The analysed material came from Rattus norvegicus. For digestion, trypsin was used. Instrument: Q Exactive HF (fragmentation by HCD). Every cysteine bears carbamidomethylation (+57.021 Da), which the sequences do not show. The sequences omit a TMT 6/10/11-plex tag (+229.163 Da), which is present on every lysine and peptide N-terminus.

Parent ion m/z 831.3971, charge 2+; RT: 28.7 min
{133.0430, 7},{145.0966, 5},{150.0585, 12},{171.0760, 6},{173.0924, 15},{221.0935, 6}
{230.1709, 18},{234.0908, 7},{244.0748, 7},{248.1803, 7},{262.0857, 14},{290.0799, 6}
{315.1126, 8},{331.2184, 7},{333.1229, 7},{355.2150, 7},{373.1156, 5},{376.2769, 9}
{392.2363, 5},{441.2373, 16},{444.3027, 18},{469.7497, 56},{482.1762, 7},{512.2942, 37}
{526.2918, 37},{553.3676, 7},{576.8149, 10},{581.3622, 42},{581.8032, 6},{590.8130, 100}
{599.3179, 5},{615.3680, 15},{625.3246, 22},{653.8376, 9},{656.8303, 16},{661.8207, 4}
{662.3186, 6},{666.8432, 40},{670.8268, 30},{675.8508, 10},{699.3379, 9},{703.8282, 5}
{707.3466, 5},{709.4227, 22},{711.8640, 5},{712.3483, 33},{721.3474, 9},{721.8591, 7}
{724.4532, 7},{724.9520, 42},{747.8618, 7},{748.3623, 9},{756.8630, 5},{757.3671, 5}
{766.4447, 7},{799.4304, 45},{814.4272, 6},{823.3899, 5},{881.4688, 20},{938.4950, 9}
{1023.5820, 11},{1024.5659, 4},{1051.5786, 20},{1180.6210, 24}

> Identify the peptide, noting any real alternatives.
TLHQGDGLECTAM
Confidence: high
Could also be: nothing close

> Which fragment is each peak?
  150.06 y1
  221.09 y2
  482.18 y4
  331.22 b1
  444.30 b2
  581.36 b3
  709.42 b4
  766.44 b5
  881.47 b6
  441.24 b6^2
  938.50 b7
  469.75 b7^2
  1051.58 b8
  526.29 b8^2
  1180.62 b9
  590.81 b9^2
  670.83 b10^2
  721.35 b11^2
  756.86 b12^2
  581.80 b9-H2O^2
  661.82 b10-H2O^2
  662.32 b10-NH3^2
  712.35 b11-H2O^2
  747.86 b12-H2O^2
  748.36 b12-NH3^2
  553.37 a3
  1023.58 a8
  145.10 int. TA-CO
  173.09 int. TA
  234.09 int. CT-CO
  244.07 int. CT-H2O
  262.09 int. CT
  290.08 int. EC
  315.11 int. CTA-H2O
  333.12 int. CTA
  133.04 immonium C(cam)
  230.17 whole tag
  757.37 b12^2 iso1

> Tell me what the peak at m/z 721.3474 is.
The signal at m/z 721.3474 corresponds to b11^2, namely the first 11 residues (TLHQGDGLECT), charge 2+.

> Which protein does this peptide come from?
Coatomer subunit epsilon (Cope, A6KA59), residues 139 to 151; it is shared, with other genes numbering 1.

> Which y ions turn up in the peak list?
y1, y2 and y4.